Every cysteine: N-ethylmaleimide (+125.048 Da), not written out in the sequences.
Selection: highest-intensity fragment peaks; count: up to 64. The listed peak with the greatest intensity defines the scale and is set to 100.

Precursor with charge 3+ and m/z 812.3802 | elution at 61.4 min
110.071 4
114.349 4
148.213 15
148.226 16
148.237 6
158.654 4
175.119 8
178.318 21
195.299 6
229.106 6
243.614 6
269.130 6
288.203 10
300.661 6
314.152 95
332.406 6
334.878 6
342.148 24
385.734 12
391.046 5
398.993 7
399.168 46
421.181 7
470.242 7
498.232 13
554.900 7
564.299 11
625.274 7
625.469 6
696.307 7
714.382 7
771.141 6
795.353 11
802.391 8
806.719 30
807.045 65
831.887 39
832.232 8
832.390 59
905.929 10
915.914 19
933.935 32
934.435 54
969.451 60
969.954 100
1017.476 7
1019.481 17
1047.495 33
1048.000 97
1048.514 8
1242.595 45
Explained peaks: 175.119 [y1 +R], 288.203 [y2 +I], 714.382 [y6], 1017.476 [y9 +SES], 1242.595 [y11 +PQ], 831.887 [y15++], 933.935 [y17++ +GF], 969.451 [y18++ +A], 1047.495 [y20++ +GV], 342.148 [b2 +CI], 399.168 [b3 +G], 498.232 [b4 +V], 314.152 [a2], 470.242 [a4], 421.181 [int PEGH], 110.071 [imm(H)], 832.390 [y15++ isotope], 934.435 [y17++ isotope], 969.954 [y18++ isotope]
Assignment: CIGVAGFPEGHPQSESPEAEIR
Probability correct: 90%
PTMs: only the fixed ones
Precursor error: -1.5 ppm
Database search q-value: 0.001
Neutral mass: 2434.119 Da

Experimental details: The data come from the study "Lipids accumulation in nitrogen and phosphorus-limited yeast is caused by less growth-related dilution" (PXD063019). The study covers Yarrowia lipolytica and Rhodotorula toruloides. Recorded for this sample: strain: IFO0880; material: cells; method: label-free data-dependent acquisition, Orbitrap Fusion Lumos. The sample was digested using trypsin. The fragments were produced by HCD.